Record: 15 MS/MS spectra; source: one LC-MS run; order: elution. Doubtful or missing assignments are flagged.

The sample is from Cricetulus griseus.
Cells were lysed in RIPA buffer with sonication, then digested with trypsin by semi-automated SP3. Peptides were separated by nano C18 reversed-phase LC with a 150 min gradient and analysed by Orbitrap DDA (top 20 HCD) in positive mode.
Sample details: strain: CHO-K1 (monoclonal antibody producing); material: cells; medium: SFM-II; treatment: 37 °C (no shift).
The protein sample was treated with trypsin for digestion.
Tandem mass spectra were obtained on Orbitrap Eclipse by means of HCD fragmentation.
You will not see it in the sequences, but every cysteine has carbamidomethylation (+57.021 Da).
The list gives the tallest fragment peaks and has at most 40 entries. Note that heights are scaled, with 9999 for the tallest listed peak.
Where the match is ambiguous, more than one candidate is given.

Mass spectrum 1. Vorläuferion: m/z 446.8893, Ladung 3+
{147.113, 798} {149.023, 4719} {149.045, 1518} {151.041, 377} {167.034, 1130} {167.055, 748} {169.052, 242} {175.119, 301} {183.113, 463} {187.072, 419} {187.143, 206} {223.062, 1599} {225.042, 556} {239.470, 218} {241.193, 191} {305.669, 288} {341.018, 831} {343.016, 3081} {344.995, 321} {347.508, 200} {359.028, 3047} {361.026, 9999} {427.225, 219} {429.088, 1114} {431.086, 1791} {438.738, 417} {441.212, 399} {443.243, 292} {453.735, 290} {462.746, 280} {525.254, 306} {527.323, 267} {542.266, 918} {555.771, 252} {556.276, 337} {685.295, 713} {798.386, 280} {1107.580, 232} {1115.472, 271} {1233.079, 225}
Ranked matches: unknown

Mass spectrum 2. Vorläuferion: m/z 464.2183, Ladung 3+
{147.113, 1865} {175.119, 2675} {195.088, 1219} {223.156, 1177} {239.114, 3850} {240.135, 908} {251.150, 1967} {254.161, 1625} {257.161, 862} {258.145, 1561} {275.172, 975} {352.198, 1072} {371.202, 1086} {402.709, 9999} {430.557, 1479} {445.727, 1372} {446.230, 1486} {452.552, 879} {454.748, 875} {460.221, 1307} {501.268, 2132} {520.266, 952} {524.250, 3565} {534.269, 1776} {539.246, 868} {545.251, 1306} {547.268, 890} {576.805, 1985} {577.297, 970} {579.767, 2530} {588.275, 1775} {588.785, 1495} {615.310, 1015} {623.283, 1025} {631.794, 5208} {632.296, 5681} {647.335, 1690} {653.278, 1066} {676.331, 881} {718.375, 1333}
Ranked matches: {"GASQQDPNRFDR": "secure"}
Fragment ions:
175.119,y1 +R
402.709,y6^2
460.221,y7^2 +D
524.250,y8^2 +Q
588.275,y9^2 +Q
631.794,y10^2 +S
579.767,y9-17^2
623.283,y10-17^2
632.296,y10^2 iso1

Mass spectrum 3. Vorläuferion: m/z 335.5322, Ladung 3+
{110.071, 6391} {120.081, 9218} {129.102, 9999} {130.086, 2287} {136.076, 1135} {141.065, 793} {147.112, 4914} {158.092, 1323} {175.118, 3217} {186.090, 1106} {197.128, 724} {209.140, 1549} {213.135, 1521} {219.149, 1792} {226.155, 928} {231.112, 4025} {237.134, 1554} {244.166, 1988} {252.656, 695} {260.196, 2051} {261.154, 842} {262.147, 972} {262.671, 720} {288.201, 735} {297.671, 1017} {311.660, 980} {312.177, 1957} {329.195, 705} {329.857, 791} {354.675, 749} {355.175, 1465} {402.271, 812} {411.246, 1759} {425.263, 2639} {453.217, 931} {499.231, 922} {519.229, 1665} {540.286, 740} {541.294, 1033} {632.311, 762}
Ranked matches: {"KAHEKVHR": "outside chance"}
Fragment ions:
175.118,y1 +R
312.177,y2 +H
411.246,y3 +V
297.671,b5^2
158.092,y1-17
329.857,prec-17^3
110.071,immonium H

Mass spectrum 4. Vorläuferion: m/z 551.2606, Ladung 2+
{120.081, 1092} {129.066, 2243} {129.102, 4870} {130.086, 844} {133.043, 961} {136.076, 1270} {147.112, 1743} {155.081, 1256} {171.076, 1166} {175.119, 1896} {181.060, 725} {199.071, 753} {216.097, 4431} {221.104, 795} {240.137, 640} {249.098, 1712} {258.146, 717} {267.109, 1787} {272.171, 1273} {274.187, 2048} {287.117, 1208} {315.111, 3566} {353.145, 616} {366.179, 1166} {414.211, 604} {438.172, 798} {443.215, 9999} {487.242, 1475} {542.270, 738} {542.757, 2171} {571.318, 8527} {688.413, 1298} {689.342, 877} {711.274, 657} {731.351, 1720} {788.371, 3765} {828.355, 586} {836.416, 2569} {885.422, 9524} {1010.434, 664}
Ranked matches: none found

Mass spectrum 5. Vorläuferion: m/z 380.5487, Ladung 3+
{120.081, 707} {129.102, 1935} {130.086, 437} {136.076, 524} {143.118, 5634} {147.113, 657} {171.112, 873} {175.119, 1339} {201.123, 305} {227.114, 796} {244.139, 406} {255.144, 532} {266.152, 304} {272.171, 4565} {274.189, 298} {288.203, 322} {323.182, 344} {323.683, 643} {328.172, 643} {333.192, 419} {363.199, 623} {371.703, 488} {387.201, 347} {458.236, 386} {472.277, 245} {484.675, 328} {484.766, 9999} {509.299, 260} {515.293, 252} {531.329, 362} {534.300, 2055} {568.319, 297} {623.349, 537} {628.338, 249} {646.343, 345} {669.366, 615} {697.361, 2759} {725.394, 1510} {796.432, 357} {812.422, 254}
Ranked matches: not identified

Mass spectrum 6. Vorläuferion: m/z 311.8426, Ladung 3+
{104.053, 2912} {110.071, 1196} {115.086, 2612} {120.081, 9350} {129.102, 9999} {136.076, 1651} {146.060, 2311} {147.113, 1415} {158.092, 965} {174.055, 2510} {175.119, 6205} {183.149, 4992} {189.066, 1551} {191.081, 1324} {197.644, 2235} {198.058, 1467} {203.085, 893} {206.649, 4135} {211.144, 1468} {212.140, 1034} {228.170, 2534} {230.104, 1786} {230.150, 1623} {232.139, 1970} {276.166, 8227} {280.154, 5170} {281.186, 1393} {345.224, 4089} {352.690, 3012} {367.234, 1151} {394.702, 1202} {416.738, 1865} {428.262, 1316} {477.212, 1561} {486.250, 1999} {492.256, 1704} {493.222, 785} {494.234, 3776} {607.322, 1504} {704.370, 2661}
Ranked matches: {"KTYAPPTR": "outside chance", "KTFPSTPR": "outside chance"}
Fragment ions (best match):
175.119,y1 +R
276.166,y2 +T
704.370,y6
352.690,y6^2
230.150,b2 +KT
158.092,y1-17
394.702,y7-17^2
212.140,b2-18
136.076,immonium Y

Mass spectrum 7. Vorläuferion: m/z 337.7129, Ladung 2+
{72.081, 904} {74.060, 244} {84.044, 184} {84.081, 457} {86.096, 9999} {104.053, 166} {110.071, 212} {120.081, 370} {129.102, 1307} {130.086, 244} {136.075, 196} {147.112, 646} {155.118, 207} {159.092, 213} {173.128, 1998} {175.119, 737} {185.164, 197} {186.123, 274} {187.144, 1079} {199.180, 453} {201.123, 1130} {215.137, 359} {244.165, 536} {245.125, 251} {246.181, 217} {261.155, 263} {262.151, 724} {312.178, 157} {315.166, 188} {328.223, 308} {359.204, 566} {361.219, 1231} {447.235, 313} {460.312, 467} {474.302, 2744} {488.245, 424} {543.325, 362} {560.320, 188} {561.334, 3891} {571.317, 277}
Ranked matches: not identified

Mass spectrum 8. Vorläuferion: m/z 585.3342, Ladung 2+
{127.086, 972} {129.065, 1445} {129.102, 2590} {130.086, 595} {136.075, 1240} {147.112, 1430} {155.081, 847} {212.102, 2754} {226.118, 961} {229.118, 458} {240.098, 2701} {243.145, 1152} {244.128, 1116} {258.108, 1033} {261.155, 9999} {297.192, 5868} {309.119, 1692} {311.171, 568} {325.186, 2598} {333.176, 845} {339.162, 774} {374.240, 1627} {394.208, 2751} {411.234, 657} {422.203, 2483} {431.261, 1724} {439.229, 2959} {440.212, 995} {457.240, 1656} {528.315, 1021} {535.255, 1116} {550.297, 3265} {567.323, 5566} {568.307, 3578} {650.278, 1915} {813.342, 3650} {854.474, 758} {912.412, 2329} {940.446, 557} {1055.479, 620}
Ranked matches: unknown
Some peaks fit a peptide that may have been co-isolated: EQVYDAMGEK (2+), giving y1 147.112, b2 258.108, y3 333.176, y5 535.255, y6 650.278, y7 813.342, y8 912.412

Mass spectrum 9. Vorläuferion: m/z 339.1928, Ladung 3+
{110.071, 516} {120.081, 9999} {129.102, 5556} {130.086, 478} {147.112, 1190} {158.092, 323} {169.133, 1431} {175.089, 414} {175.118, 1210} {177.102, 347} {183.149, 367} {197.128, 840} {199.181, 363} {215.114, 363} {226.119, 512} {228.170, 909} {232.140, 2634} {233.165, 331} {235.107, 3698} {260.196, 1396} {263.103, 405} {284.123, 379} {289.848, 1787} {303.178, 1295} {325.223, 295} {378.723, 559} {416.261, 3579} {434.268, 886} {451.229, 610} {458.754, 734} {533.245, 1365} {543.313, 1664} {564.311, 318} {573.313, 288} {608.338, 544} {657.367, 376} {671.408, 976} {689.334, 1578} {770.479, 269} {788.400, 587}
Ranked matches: not identified

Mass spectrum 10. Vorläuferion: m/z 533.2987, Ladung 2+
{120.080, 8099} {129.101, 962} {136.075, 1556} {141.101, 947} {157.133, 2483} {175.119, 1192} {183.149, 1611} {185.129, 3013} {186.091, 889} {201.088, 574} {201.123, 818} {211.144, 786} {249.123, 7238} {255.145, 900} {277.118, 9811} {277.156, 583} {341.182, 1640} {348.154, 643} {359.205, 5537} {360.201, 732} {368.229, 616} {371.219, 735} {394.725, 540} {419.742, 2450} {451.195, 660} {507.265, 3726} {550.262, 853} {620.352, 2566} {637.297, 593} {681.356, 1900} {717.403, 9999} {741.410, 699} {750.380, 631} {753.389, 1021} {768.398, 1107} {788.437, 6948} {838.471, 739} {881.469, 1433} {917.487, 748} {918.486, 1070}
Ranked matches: unassigned

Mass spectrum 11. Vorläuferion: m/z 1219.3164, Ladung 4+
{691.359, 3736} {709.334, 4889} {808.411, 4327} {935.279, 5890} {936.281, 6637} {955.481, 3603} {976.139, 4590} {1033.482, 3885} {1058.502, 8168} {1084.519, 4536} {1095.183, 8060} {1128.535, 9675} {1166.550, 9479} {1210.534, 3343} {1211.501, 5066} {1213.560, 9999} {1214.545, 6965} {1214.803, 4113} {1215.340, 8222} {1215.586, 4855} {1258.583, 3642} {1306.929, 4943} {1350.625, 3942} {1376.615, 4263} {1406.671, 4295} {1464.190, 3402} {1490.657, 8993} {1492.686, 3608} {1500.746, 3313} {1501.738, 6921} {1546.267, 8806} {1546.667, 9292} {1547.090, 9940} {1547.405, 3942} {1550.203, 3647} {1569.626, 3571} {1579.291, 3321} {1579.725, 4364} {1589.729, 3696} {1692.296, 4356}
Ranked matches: no peptide assigned

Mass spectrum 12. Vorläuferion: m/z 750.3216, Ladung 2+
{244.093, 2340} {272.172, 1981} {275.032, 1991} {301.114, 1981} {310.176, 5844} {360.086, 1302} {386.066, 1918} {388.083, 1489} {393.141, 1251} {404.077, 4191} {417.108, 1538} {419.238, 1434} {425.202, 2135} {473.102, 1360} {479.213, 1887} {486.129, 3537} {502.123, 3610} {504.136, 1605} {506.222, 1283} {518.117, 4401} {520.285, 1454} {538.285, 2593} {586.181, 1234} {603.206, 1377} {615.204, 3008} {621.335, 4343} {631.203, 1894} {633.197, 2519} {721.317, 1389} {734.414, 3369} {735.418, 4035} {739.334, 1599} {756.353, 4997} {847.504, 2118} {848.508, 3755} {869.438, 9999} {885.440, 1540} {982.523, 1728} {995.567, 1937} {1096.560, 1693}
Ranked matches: none found

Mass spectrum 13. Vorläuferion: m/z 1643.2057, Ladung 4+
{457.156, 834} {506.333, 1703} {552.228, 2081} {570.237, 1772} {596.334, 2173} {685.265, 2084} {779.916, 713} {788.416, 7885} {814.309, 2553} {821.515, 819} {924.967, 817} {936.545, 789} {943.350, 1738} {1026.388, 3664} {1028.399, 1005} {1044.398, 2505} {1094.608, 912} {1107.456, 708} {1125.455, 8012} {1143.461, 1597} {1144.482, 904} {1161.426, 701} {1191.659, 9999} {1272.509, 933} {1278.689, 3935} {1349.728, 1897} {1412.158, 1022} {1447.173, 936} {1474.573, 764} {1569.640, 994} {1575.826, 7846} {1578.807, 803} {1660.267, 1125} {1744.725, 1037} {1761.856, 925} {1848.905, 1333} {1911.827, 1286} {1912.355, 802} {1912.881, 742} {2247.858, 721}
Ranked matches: unknown

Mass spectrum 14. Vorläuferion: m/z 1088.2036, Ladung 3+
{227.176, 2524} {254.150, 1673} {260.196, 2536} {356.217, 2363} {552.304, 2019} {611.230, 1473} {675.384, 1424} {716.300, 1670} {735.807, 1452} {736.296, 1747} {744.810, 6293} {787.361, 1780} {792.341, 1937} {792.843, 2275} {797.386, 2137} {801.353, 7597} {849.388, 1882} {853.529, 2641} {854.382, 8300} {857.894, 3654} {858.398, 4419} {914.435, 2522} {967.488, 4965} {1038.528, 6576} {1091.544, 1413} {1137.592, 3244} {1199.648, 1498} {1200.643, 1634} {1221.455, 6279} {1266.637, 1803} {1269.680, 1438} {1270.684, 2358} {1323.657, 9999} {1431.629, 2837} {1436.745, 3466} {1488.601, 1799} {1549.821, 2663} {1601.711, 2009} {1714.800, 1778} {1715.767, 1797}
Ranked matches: unassigned

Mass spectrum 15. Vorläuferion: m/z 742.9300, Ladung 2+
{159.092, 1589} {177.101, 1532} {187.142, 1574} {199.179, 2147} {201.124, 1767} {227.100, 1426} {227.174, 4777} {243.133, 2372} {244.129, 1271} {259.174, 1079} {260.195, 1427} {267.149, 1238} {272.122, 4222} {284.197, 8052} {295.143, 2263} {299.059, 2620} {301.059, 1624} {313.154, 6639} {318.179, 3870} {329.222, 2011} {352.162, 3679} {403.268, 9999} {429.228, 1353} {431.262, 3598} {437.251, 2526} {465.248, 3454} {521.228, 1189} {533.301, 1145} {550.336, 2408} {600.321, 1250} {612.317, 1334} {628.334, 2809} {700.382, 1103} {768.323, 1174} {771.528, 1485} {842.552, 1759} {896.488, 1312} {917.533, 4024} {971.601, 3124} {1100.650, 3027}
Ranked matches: no reliable match